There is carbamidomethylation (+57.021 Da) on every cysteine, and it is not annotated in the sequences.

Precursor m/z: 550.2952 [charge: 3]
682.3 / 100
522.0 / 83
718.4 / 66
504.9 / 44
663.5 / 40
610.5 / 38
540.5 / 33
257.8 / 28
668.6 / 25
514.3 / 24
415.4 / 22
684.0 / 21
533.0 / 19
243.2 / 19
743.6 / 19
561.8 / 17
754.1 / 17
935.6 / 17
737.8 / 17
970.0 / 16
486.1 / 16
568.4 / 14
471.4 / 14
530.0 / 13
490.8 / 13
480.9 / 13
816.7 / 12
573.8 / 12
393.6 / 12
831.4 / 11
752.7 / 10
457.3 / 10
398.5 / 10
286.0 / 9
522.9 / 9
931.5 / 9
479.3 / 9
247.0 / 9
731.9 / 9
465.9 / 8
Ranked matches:
- WVEAGLFKPSGDKSK (90%)
PTMs: none | Elemental formula: C76H117N19O22 | Precursor error: +1.0 ppm | Bonds covered: 4 of 14 | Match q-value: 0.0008 | Source protein: Valine--tRNA ligase (valS, A0A2T5IR62) | Protein positions: 24-38 | Protein's organism: Trichococcus patagoniensis | Measured neutral mass: 1647.864 Da
Assignments:
457.3	b8-H2O²⁺
486.1	b4
682.3	y13²⁺
718.4	y7
731.9	y14²⁺
931.5	b8

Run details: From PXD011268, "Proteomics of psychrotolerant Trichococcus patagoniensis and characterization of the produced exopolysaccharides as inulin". Source organism: Trichococcus patagoniensis. Sample details: strain: DSM 18806T; material: cells; treatment: growth at 30 °C; extract: French press lysate, in-gel tryptic digest; fraction: gel slice a. Proteolysis: trypsin. The measurements used LTQ Orbitrap as the mass spectrometer and CID for fragmentation. Expect fragment mass errors of up to 0.5 m/z.